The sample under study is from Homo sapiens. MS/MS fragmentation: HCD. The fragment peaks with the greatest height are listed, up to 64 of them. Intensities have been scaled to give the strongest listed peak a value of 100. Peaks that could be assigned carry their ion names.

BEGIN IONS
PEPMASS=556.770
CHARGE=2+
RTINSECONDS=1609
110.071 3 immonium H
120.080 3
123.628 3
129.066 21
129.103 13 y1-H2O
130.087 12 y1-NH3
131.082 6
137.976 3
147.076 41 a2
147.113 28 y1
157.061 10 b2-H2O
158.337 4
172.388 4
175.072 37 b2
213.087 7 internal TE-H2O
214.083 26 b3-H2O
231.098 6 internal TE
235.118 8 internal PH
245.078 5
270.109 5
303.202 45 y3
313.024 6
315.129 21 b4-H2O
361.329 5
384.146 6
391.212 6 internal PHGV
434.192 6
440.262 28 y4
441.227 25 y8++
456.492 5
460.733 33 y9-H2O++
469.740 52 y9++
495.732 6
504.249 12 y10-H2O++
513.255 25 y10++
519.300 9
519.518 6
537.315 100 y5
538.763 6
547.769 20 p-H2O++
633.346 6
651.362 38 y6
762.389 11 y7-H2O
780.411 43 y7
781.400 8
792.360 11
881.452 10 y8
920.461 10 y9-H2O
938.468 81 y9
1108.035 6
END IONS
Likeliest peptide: SSGTENPHGVK
ID confidence: confident
Calculated monoisotopic mass: 1111.5258 Da
Intensity explained: 84%
Source protein: Prolyl 3-hydroxylase 1 (P3H1, Q32P28)
Taxon: Homo sapiens
Neutral mass: 1111.525 Da